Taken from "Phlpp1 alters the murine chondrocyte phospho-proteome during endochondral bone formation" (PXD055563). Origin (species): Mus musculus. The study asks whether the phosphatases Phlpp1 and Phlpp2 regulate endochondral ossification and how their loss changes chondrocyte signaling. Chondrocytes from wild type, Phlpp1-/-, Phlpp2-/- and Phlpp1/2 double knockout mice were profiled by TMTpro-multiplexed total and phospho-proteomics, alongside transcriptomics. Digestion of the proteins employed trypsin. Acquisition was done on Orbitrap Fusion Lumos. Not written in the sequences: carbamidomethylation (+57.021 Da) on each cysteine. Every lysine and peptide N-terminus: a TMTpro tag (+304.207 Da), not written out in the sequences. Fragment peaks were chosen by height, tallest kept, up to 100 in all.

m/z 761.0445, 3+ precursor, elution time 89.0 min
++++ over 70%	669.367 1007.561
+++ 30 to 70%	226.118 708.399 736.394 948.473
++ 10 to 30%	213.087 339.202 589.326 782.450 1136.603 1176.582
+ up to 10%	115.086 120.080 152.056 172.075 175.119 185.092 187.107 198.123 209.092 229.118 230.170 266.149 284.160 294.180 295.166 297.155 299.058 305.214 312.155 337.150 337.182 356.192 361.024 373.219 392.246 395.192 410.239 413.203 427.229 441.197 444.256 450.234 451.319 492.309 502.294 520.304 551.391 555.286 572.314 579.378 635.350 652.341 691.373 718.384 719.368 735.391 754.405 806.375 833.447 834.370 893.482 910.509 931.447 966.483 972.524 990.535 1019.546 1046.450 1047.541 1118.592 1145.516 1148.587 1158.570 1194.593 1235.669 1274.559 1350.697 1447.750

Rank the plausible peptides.
SQS[+79.9663]FPDVEPQLPQAPTR
Match confidence: 0.99

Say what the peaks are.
[(175.119, "y1"), (373.219, "y3"), (444.256, "y4"), (572.314, "y5"), (669.367, "y6"), (782.450, "y7"), (910.509, "y8"), (1007.561, "y9"), (1136.603, "y10"), (1235.669, "y11"), (1350.697, "y12"), (1447.750, "y13"), (392.246, "b1"), (520.304, "b2"), (834.370, "b4"), (1046.450, "b6"), (1145.516, "b7"), (1274.559, "b8"), (356.192, "y3-NH3"), (427.229, "y4-NH3"), (555.286, "y5-NH3"), (652.341, "y6-NH3"), (893.482, "y8-NH3"), (990.535, "y9-NH3"), (1118.592, "y10-H2O"), (502.294, "b2-H2O"), (589.326, "b3-H3PO4"), (736.394, "b4-H3PO4"), (833.447, "b5-H3PO4"), (948.473, "b6-H3PO4"), (1047.541, "b7-H3PO4"), (1176.582, "b8-H3PO4"), (492.309, "a2"), (806.375, "a4"), (185.092, "internal PD-CO"), (198.123, "internal PQ-CO"), (213.087, "internal PD"), (226.118, "internal PQ"), (229.118, "internal VE"), (297.155, "internal PQA"), (312.155, "internal PDV"), (339.202, "internal PQL"), (410.239, "internal LPQA"), (441.197, "internal PDVE"), (635.350, "internal PQLPQA"), (120.080, "imm(F)"), (305.214, "intact tag")]

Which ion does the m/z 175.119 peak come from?
The peak at m/z 175.119 is y1: the last residue (R), charge 1+.